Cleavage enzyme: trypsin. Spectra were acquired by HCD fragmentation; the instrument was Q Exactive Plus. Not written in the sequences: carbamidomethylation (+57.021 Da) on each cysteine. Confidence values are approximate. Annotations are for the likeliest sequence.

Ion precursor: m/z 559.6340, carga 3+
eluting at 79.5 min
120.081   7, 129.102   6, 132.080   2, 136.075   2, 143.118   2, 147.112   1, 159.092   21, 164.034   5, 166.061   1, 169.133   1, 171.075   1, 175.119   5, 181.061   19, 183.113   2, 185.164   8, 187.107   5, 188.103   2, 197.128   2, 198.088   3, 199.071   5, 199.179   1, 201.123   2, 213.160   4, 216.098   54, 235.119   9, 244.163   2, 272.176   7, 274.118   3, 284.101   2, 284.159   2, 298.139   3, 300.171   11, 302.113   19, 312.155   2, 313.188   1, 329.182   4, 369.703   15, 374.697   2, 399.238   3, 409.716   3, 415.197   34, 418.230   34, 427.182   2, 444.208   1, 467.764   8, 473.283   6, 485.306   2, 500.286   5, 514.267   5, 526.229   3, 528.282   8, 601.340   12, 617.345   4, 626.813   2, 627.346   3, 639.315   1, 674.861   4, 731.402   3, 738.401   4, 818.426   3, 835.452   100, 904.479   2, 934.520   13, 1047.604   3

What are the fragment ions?
159.092 is imm W; 169.133 is internal-VP-CO; 175.119 is y1; 185.164 is internal-LV-CO; 188.103 is a2; 197.128 is internal-VP; 198.088 is b2-H2O; 199.071 is b2-NH3; 213.160 is internal-LV; 216.098 is b2; 235.119 is internal-PH; 272.176 is internal-WL-CO; 274.118 is internal-DW-CO; 300.171 is internal-WL; 302.113 is internal-DW; 312.155 is b3-NH3; 329.182 is b3; 369.703 is y6++; 399.238 is internal-WLV; 409.716 is y7-NH3++; 415.197 is internal-LDW; 418.230 is y7++; 427.182 is b4-NH3; 444.208 is b4; 467.764 is y8++; 473.283 is y4; 514.267 is internal-DWLV; 528.282 is internal-LDWL; 601.340 is y5; 617.345 is y10++; 674.861 is y11++; 731.402 is y12++; 738.401 is y6; 818.426 is y7-NH3; 835.452 is y7; 934.520 is y8; 1047.604 is y9

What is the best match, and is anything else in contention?
SQLDWLVPHQANLR
Conf.: very strong

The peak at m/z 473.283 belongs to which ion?
The peak at m/z 473.283 is y4: the last 4 residues (ANLR), charge 1+.

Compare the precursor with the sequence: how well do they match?
By calculation the m/z is 559.6338, which means an error of +0.4 ppm.

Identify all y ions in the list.
y1, y4, y5, y6, y7, y8, y9, y10, y11 and y12.